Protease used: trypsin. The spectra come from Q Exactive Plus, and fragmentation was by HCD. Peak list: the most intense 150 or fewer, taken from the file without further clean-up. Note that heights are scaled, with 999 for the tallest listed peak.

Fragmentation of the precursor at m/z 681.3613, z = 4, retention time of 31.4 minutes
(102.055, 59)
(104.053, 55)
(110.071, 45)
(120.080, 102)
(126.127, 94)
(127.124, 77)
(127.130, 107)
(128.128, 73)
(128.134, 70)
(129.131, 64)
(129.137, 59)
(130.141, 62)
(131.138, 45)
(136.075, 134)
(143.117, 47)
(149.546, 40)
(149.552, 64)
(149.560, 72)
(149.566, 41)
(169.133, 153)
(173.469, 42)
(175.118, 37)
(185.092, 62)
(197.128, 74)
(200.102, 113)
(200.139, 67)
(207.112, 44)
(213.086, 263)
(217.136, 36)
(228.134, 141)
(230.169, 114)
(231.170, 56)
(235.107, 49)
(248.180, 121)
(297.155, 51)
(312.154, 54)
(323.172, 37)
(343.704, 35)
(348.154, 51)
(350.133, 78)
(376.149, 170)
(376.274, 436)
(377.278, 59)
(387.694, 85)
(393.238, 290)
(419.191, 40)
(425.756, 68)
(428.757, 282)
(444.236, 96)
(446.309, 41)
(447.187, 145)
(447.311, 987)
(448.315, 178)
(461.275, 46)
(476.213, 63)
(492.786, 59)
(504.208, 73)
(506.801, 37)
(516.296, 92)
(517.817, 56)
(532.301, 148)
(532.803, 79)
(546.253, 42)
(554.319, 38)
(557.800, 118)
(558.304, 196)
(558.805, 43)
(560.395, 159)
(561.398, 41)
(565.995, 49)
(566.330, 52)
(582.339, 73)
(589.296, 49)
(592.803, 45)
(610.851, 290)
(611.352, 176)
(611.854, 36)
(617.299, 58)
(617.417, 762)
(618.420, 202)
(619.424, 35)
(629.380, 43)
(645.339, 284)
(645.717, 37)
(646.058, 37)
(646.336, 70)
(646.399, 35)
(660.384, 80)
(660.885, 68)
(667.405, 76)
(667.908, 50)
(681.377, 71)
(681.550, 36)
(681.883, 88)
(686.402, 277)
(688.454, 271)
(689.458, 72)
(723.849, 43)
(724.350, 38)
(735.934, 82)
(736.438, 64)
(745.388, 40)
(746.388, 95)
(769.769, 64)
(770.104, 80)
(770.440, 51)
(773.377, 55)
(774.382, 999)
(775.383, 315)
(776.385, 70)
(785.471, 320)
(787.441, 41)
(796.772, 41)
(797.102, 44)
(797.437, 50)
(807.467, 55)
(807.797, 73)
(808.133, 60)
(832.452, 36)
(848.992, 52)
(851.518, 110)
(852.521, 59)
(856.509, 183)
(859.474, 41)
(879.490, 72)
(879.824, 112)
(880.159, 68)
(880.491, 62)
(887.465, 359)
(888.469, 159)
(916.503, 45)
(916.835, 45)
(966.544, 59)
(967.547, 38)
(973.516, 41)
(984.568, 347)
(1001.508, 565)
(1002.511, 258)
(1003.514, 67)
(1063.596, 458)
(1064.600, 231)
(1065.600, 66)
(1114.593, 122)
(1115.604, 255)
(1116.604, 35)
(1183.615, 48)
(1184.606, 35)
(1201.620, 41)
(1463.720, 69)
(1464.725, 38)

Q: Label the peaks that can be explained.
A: 102.055 E immonium, 120.080 F immonium, 126.127 reporter ion, 127.124 reporter ion, 127.130 reporter ion, 128.128 reporter ion, 128.134 reporter ion, 129.131 reporter ion, 129.137 reporter ion, 130.141 reporter ion, 131.138 reporter ion, 136.075 Y immonium, 169.133 int. PV-CO, 185.092 int. DP-CO, 197.128 int. PV, 200.139 int. IN-CO, 207.112 int. SF-CO, 213.086 int. DP, 228.134 int. IN, 230.169 whole tag, 235.107 int. SF, 312.154 int. DPV, 350.133 int. SFD, 376.149 int. PDY, 376.274 y1+, 377.278 y1+ isotope, 447.187 int. SFDP, 447.311 y2+, 448.315 y2+ isotope, 504.208 int. PDYAG, 516.296 b3+, 532.301 y8++, 532.803 y8++ isotope, 560.395 y3+, 561.398 y3+ isotope, 617.417 y4+, 618.420 y4+ isotope, 619.424 y4+ 2nd isotope, 645.339 b4+, 688.454 y5+, 689.458 y5+ isotope, 746.388 a5+, 774.382 b5+, 775.383 b5+ isotope, 776.385 b5+ 2nd isotope, 851.518 y6+, 852.521 y6+ isotope, 859.474 a6+, 887.465 b6+, 888.469 b6+ isotope, 966.544 y7+, 967.547 y7+ isotope, 973.516 a7+, 1001.508 b7+, 1002.511 b7+ isotope, 1003.514 b7+ 2nd isotope, 1063.596 y8+, 1064.600 y8+ isotope, 1065.600 y8+ 2nd isotope, 1114.593 b8+, 1183.615 b9-H2O+, 1201.620 b9+, 1463.720 b11+, 1464.725 b11+ isotope

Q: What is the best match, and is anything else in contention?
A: {"(tmt)-ATNEEINISFDPVPDYAGIAK(tmt)": "confident"}

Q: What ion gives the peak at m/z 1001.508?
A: The ion observed at m/z 1001.508 is b7+. It represents the first 7 residues (ATNEEIN), charge 1+.

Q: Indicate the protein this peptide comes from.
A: Putative thiamin pyrophosphate binding protein (CTHT_0021400, G0S3I7, Chaetomium thermophilum), residues 634 to 654.

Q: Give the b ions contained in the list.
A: b3, b4, b5, b6, b7, b8, b9 and b11.

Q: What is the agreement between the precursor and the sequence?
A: Error -3.9 ppm vs. calculated m/z 681.3640.